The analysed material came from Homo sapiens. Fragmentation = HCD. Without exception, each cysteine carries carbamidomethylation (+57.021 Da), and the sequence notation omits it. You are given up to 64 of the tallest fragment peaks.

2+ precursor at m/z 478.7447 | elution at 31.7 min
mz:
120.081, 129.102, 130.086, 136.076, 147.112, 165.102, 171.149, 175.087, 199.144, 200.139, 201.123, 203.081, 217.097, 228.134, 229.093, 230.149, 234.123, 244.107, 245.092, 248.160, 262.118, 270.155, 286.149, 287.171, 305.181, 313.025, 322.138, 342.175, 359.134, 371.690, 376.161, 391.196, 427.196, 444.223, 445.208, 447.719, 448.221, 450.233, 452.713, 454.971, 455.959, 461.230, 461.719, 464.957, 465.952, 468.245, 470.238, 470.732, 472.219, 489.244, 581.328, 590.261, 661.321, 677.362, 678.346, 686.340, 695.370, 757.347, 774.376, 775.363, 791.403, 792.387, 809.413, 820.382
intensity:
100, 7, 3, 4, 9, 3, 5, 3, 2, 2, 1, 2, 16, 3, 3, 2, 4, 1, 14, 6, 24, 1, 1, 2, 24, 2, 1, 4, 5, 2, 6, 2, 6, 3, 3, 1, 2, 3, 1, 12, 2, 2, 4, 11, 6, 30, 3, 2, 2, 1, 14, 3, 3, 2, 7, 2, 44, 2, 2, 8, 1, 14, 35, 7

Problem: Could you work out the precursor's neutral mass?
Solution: Neutral mass = 2 × (m/z − 1.00728) = 955.475 Da.

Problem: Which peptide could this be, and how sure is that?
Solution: FNNLYGTK
Match confidence: almost certain

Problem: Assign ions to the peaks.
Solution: y1 at 147.112, y2 at 248.160, y3 at 305.181, y4 at 468.245, y5 at 581.328, y6 at 695.370, y7 at 809.413, b2 at 262.118, b3 at 376.161, b4 at 489.244, y1-18 at 129.102, y1-17 at 130.086, y2-18 at 230.149, y3-18 at 287.171, y4-18 at 450.233, y6-18 at 677.362, y6-17 at 678.346, y7-18 at 791.403, y7-17 at 792.387, b2-18 at 244.107, b2-17 at 245.092, b3-17 at 359.134, b4-17 at 472.219, a2 at 234.123, internal-NL-28 at 200.139, internal-NL at 228.134, internal-NN at 229.093, internal-YGT at 322.138, internal-NNL at 342.175, internal-NLY at 391.196, internal-NLYG at 448.221, F immonium at 120.081, Y immonium at 136.076